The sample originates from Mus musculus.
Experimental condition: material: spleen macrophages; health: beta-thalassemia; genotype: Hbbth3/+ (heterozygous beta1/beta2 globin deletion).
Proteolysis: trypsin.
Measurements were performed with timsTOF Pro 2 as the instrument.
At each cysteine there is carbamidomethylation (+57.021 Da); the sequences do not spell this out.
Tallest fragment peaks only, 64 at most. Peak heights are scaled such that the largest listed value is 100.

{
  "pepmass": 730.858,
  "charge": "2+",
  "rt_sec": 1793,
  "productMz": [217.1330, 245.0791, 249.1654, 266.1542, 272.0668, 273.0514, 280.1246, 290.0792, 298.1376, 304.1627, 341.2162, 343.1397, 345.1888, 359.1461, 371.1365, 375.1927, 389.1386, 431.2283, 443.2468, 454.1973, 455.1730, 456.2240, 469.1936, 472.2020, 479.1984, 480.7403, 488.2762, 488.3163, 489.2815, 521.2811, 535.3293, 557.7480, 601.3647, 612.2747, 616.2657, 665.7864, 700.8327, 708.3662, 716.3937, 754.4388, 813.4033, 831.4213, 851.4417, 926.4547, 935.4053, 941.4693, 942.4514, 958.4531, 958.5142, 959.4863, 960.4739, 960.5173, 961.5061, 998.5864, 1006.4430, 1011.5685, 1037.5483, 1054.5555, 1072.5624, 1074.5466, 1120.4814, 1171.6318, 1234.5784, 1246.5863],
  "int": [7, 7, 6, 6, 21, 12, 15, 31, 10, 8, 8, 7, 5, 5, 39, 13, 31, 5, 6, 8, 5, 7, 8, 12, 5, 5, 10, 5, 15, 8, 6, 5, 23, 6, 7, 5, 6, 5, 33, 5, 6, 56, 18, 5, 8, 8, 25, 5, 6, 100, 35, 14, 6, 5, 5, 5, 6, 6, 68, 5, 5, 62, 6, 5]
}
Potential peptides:
1) ECVLQDDLLEAR [almost certain, 99%]
Chemical formula: C60H101N17O23S
Intensity explained: 58%
Bond coverage: 8 of 11
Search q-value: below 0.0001
From protein: Rho GTPase-activating protein 45 (Arhgap45, Q3TBD2)
Protein positions: 134-145
Taxon: Mus musculus
Matched peaks: 272.0668 [b2-H2O], 290.0792 [b2], 341.2162 [internal VLQ], 371.1365 [b3-H2O], 375.1927 [y3], 472.2020 [internal LQDD], 488.2762 [y4], 601.3647 [y5], 612.2747 [b5-H2O], 716.3937 [y6], 813.4033 [y7-H2O], 831.4213 [y7], 941.4693 [y8-H2O], 942.4514 [y8-NH3], 959.4863 [y8], 1054.5555 [y9-H2O], 1072.5624 [y9], 1171.6318 [y10]